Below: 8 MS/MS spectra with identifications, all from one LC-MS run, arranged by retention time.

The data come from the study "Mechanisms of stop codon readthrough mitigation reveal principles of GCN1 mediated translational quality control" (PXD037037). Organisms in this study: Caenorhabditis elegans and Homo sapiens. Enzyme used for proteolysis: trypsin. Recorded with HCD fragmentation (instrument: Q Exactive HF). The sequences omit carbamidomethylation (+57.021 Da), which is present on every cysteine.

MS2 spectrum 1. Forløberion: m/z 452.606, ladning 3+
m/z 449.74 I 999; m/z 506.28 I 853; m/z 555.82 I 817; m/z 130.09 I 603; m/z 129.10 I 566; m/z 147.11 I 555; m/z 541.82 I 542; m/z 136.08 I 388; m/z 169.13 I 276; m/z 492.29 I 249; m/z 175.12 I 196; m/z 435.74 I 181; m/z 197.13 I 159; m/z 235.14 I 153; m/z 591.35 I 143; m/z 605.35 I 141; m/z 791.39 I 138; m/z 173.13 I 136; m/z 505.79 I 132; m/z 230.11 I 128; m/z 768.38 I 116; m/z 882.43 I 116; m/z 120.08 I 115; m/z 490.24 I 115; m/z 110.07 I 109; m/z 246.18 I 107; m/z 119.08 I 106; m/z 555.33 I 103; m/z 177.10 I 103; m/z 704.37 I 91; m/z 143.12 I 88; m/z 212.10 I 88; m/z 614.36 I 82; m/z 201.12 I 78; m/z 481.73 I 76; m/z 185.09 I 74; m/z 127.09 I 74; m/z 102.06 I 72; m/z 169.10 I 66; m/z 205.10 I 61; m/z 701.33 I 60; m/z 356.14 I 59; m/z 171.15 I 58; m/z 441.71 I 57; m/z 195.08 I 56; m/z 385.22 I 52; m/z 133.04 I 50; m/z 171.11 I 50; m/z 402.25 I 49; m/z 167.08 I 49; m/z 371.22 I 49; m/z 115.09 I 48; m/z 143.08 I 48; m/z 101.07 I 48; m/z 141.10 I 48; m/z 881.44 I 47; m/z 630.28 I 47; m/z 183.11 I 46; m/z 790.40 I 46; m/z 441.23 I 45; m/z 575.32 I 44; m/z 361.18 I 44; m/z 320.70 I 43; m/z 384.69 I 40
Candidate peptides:
- VVRREEEIVVK [confident, 99%]
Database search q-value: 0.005
Ion assignments: 102.06 [immonium E], 129.10 [y(1)-H2O], 130.09 [y(1)-NH3], 147.11 [y(1)], 171.15 [a(2)], 173.13 [y(3)++], 246.18 [y(2)], 320.70 [b(5)++], 385.22 [b(6)++], 441.23 [b(7)-NH3++], 449.74 [b(7)++], 492.29 [y(8)-H2O++], 506.28 [b(8)++], 555.82 [b(9)++], 605.35 [b(10)++], 881.44 [b(7)-NH3]

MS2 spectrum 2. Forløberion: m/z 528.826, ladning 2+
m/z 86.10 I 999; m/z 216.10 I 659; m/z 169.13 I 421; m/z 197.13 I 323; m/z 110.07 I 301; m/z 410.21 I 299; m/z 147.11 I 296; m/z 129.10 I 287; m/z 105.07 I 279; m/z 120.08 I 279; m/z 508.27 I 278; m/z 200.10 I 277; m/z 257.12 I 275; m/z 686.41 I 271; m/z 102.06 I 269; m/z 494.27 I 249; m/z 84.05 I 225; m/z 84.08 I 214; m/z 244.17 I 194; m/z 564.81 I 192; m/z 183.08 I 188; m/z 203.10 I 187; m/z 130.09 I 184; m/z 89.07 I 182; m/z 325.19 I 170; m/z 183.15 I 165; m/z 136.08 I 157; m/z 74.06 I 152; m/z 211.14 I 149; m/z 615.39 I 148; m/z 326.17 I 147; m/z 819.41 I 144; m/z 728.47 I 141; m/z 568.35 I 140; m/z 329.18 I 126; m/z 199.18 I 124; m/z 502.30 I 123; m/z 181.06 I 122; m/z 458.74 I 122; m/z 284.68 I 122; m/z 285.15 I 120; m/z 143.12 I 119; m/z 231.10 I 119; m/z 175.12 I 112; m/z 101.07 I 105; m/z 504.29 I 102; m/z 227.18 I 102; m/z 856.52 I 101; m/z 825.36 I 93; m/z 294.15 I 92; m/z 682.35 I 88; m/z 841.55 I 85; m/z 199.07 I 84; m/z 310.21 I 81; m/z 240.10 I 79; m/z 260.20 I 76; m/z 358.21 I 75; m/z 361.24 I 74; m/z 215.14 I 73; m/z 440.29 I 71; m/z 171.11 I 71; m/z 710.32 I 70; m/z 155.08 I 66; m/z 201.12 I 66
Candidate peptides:
- SQIILGNLAK [confident, 99%]
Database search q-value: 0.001
Ion assignments: 84.05 [immonium Q-NH3], 84.08 [immonium K-NH3], 86.10 [immonium L/I], 101.07 [immonium Q], 129.10 [y(1)-H2O], 130.09 [y(1)-NH3], 147.11 [y(1)], 199.07 [b(2)-NH3], 201.12 [y(2)-NH3], 216.10 [b(2)], 329.18 [b(3)], 502.30 [y(5)], 615.39 [y(6)], 728.47 [y(7)], 841.55 [y(8)]

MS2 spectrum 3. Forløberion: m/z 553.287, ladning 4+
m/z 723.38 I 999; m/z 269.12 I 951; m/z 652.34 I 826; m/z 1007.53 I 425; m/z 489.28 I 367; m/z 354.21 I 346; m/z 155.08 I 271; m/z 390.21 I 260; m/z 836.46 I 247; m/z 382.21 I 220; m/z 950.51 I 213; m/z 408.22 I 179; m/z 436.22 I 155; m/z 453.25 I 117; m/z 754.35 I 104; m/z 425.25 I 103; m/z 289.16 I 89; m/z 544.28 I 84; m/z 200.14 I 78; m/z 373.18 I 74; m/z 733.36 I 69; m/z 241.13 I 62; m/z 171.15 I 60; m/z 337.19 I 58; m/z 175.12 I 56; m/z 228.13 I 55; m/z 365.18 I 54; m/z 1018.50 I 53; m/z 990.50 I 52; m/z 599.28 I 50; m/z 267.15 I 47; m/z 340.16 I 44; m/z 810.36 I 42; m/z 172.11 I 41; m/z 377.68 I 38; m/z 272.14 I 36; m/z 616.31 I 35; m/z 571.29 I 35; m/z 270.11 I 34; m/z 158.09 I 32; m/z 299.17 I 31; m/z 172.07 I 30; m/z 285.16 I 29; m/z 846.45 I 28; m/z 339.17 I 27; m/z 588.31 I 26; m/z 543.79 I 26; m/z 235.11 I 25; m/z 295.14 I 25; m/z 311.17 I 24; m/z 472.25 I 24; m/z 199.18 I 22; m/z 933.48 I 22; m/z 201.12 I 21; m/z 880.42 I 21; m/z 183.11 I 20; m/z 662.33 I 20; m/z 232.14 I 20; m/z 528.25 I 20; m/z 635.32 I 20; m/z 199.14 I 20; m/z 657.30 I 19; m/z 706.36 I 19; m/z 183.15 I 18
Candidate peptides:
- VVTTFGSHLSSLNLPEEHSR [fairly confident, 90%]
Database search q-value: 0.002
Ion assignments: 158.09 [y(1)-NH3], 171.15 [a(2)], 175.12 [y(1)], 199.14 [b(2)], 377.68 [y(6)++], 528.25 [y(4)], 657.30 [y(5)], 754.35 [y(6)], 1018.50 [b(19)++]

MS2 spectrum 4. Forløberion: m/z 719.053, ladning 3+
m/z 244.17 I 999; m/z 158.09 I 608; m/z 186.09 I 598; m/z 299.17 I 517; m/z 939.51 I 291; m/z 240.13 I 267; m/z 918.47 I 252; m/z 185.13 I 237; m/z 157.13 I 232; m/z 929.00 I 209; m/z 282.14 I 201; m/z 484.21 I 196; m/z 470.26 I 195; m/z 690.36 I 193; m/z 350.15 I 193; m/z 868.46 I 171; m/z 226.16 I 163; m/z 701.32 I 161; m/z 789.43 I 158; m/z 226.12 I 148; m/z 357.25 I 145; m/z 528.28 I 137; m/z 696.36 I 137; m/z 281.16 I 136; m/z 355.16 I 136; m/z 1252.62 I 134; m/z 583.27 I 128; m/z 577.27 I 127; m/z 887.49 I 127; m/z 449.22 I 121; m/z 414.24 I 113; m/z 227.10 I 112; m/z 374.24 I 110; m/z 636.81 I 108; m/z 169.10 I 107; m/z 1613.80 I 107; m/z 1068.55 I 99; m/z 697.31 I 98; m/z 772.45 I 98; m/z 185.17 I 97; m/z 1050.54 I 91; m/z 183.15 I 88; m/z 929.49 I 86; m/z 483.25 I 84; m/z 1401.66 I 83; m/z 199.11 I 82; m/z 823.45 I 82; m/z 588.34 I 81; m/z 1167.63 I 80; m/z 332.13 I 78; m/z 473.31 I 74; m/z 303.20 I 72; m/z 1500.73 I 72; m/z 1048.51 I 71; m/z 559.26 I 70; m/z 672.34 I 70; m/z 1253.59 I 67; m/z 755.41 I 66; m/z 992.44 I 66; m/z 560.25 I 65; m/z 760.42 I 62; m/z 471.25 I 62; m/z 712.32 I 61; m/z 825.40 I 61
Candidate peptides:
- NALPDHVQIVEPQEEVLPK [fairly confident, 90%]
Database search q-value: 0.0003
Ion assignments: 157.13 [internal AL-CO], 158.09 [a(2)], 185.13 [internal AL], 186.09 [b(2)], 199.11 [internal EP-CO], 226.12 [internal PQ], 226.16 [y(2)-H2O], 227.10 [internal EP], 244.17 [y(2)], 281.16 [b(3)-H2O], 282.14 [b(3)-NH3], 299.17 [b(3)], 350.15 [internal PDH], 355.16 [internal EPQ], 357.25 [y(3)], 449.22 [internal PDHV], 470.26 [y(8)++], 484.21 [internal EPQE], 577.27 [internal PDHVQ], 583.27 [internal PQEEV], 690.36 [internal PDHVQI], 696.36 [internal PQEEVL], 929.00 [y(16)++], 939.51 [y(8)], 1050.54 [y(9)-H2O], 1068.55 [y(9)], 1167.63 [y(10)]

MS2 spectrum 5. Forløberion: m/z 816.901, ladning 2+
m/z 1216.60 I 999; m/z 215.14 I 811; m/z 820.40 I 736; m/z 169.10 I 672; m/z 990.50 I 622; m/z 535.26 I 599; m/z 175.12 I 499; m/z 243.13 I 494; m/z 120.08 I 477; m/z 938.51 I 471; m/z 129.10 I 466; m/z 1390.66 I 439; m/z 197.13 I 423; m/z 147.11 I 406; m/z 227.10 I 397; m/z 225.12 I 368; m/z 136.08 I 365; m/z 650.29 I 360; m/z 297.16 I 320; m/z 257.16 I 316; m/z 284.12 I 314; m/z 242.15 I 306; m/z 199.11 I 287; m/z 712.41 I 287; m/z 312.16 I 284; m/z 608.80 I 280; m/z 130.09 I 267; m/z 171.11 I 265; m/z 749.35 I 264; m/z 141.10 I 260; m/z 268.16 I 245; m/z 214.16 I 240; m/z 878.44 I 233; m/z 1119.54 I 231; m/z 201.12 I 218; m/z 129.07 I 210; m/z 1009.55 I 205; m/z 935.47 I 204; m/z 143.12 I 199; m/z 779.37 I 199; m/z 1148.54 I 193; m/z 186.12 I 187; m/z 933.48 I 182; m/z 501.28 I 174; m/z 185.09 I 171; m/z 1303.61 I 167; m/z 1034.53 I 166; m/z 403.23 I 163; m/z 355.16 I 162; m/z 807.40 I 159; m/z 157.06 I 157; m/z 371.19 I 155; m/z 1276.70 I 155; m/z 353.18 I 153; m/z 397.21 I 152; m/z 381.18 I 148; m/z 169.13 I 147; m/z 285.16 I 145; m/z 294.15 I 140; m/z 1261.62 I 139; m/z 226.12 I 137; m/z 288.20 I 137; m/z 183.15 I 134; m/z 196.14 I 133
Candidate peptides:
- ELSSPEGIAVDWSSR [confident, 99%]
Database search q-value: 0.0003
Ion assignments: 175.12 [y(1)], 215.14 [a(2)], 225.12 [b(2)-H2O], 242.15 [internal GIA], 243.13 [b(2)], 284.12 [internal PEG], 312.16 [b(3)-H2O], 371.19 [internal EGIA], 397.21 [internal PEGI], 535.26 [y(4)], 608.80 [y(11)++], 650.29 [y(5)], 749.35 [y(6)], 820.40 [y(7)], 933.48 [y(8)], 990.50 [y(9)], 1119.54 [y(10)], 1216.60 [y(11)], 1390.66 [y(13)]

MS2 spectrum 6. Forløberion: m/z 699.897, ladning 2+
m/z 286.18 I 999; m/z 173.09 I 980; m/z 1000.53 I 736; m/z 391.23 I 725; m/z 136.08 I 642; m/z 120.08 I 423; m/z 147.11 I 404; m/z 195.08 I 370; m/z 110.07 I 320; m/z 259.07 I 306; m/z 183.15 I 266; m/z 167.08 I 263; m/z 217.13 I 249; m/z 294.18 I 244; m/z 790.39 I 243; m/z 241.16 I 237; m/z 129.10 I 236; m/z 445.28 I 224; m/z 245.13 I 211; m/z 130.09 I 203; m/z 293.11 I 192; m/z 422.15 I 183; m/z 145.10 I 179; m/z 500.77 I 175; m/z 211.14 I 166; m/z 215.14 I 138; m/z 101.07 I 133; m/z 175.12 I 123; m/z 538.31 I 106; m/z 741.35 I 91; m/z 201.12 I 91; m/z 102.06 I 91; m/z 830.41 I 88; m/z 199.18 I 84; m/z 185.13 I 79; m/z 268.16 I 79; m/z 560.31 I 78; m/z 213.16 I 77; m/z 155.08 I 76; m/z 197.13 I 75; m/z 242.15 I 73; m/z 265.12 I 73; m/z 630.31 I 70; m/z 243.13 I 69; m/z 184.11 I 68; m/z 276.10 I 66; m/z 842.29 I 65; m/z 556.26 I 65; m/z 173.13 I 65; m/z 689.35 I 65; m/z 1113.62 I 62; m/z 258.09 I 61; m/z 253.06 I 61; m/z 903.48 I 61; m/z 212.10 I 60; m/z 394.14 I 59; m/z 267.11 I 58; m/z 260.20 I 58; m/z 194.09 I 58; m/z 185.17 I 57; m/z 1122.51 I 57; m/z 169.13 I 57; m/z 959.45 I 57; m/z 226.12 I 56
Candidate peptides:
- TALLPITEDGQLK [confident, 99%]
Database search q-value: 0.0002
Ion assignments: 101.07 [immonium Q], 102.06 [immonium E], 129.10 [y(1)-H2O], 130.09 [y(1)-NH3], 145.10 [a(2)], 147.11 [y(1)], 155.08 [b(2)-H2O], 173.09 [b(2)], 260.20 [y(2)], 268.16 [b(3)-H2O], 286.18 [b(3)], 445.28 [y(4)], 500.77 [y(9)++], 556.26 [internal PITED], 560.31 [y(5)], 689.35 [y(6)], 790.39 [y(7)], 903.48 [y(8)], 1000.53 [y(9)], 1113.62 [y(10)]

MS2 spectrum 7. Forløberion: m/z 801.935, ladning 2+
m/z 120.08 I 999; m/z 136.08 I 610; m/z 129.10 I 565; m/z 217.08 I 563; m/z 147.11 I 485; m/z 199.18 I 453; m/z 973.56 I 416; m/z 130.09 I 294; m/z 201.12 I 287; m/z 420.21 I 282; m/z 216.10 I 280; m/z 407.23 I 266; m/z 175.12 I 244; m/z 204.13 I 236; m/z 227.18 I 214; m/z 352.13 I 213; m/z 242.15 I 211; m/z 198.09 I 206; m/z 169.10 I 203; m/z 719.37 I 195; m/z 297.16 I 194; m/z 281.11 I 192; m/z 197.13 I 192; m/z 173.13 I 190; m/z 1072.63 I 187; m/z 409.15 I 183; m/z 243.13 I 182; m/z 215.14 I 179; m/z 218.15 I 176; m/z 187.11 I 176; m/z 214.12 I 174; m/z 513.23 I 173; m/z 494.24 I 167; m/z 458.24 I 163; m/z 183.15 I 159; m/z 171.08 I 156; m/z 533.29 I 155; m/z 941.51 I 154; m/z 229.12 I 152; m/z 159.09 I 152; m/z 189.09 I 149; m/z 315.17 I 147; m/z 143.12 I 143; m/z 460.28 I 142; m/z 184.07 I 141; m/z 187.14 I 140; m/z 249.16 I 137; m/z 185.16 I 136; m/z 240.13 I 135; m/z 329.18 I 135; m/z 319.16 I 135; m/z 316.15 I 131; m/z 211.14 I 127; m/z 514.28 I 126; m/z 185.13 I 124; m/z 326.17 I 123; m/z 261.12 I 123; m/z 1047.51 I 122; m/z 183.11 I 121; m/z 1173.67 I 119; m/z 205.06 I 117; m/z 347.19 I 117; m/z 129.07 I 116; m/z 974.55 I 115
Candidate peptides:
- TDVNTVSAELLLEAK [confident, 99%]
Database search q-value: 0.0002
Ion assignments: 129.10 [y(1)-H2O], 130.09 [y(1)-NH3], 147.11 [y(1)], 189.09 [a(2)], 201.12 [y(2)-NH3], 217.08 [b(2)], 218.15 [y(2)], 297.16 [internal VNT-H2O], 315.17 [internal VNT], 316.15 [b(3)], 329.18 [y(3)-H2O], 347.19 [y(3)], 460.28 [y(4)], 513.23 [b(5)-H2O], 973.56 [y(9)], 1072.63 [y(10)], 1173.67 [y(11)]

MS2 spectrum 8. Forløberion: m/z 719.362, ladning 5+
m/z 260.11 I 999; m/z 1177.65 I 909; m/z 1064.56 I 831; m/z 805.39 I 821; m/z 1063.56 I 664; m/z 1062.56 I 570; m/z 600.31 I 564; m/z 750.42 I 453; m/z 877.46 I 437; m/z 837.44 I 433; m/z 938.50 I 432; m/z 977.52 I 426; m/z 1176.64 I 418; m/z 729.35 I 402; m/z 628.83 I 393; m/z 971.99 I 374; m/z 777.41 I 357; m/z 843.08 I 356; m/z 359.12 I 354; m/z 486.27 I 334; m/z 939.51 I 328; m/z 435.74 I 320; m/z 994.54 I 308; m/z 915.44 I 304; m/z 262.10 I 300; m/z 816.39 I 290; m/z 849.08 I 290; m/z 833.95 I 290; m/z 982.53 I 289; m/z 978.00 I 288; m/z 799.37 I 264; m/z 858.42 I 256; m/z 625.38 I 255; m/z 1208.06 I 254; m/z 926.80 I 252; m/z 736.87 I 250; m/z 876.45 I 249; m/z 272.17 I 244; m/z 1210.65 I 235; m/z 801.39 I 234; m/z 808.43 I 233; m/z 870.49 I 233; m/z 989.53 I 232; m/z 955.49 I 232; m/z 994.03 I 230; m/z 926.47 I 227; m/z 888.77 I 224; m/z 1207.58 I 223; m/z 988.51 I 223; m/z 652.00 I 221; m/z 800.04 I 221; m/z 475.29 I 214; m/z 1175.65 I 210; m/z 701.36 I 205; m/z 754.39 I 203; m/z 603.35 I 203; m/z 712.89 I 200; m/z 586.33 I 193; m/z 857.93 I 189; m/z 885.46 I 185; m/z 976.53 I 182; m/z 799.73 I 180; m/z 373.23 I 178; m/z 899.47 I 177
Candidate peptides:
- TRVENESLDDFYHGLRPPTADLQTSFQNTLK [fairly confident, 90%]
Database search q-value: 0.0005
Ion assignments: 475.29 [y(4)], 486.27 [b(4)], 586.33 [y(5)-NH3], 600.31 [b(5)], 603.35 [y(5)], 701.36 [a(6)], 729.35 [b(6)], 750.42 [y(6)], 799.37 [b(7)-NH3], 805.39 [b(21)+++], 816.39 [b(7)], 837.44 [y(7)], 843.08 [b(22)+++], 888.77 [y(23)+++], 926.47 [y(24)+++], 938.50 [y(8)], 955.49 [y(25)+++], 994.03 [y(18)++], 994.54 [y(18)++ M+1], 1062.56 [y(19)++], 1207.58 [b(21)++]
Probable second peptide in the scan: DNEMLETIDIEDLPRPQK/3 at m/z 719.36, with 359.12 [b(3)], 625.38 [y(5)], 982.53 [y(8)], 1210.65 [y(10)]